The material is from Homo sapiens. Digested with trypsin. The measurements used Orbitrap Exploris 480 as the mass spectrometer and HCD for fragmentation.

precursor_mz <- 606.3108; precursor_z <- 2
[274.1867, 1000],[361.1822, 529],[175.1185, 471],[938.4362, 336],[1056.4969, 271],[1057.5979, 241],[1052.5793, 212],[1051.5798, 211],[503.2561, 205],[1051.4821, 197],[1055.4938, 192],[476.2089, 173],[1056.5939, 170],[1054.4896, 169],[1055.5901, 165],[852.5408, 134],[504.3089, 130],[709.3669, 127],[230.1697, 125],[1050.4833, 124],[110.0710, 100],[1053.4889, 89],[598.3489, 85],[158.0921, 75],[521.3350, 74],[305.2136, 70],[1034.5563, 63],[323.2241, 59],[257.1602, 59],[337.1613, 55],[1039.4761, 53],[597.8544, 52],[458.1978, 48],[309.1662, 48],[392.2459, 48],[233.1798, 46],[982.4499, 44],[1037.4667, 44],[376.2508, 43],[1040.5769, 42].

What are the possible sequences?
(tmtpro)-STTDNDVR, probability 99%

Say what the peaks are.
175.1185 y(1), 274.1867 y(2), 503.2561 y(4), 392.2459 b(1), 709.3669 b(4), 938.4362 b(6), 158.0921 y(1)-NH3, 257.1602 y(2)-NH3, 305.2136 cleaved tag

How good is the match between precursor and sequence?
Since the calculated m/z is 606.3130, the error works out to -3.6 ppm.